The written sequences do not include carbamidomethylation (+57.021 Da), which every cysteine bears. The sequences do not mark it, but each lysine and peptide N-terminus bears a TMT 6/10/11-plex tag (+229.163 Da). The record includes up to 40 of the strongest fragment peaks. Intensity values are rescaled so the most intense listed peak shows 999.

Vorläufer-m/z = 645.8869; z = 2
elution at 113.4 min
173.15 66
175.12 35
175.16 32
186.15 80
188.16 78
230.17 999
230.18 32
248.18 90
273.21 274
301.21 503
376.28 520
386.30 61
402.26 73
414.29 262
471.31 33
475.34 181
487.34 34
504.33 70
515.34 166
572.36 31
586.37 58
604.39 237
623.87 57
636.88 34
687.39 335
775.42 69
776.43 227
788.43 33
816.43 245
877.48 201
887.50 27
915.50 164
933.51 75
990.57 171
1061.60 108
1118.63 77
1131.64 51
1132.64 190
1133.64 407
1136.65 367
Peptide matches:
1. ALTGDEVK, 0.99
Calculated monoisotopic mass: 1289.7597 Da
Share of listed intensity explained: 71%
Bonds covered: 7 of 7
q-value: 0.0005
Cleavage: one end was not made by the enzyme
Stretches of unproven order: none
Peaks accounted for: 230.17 cleaved tag, 273.21 a1, 301.21 b1, 376.28 y1, 386.30 a2, 414.29 b2, 475.34 y2, 487.34 a3, 515.34 b3, 572.36 b4, 586.37 y3-18, 604.39 y3, 636.88 p-18^2+, 687.39 b5, 776.43 y5, 788.43 a6, 816.43 b6, 877.48 y6, 887.50 a7, 915.50 b7, 990.57 y7

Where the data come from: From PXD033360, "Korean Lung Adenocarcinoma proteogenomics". This sample is of Homo sapiens origin. The protease used was trypsin. How were the spectra acquired? On Q Exactive, using HCD.